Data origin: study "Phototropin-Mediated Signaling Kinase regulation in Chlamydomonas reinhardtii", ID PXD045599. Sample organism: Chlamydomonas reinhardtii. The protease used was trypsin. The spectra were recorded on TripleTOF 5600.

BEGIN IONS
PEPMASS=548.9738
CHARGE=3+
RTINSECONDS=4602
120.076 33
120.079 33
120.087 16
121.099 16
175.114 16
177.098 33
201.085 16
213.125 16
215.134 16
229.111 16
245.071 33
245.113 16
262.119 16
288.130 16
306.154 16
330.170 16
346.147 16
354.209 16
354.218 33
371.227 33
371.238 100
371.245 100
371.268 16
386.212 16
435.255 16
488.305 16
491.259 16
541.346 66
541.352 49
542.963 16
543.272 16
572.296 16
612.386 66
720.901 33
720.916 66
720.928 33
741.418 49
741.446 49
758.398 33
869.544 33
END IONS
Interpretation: GFTLDELKEAGIPVR (fairly confident)
Modified residues: none
Molecular formula: C74H121N19O23
Calculated monoisotopic mass: 1643.8883 Da
Mass error: +6.9 ppm
Bonds covered: 7 of 14
Protein: 60S ribosomal protein L13 (CHLRE_14g630100v5, A8IUV7)
Protein's organism: Chlamydomonas reinhardtii
Assigned peaks: {"120.079": "immonium F", "175.114": "y1", "177.098": "a2", "288.130": "b3-H2O", "354.218": "y3-NH3", "371.227": "internal ELK", "371.238": "y3", "435.255": "y8^2+", "541.346": "y5", "542.963": "parent-H2O^3+", "572.296": "b11-H2O^2+", "612.386": "y6", "720.901": "y13^2+", "741.418": "y7"}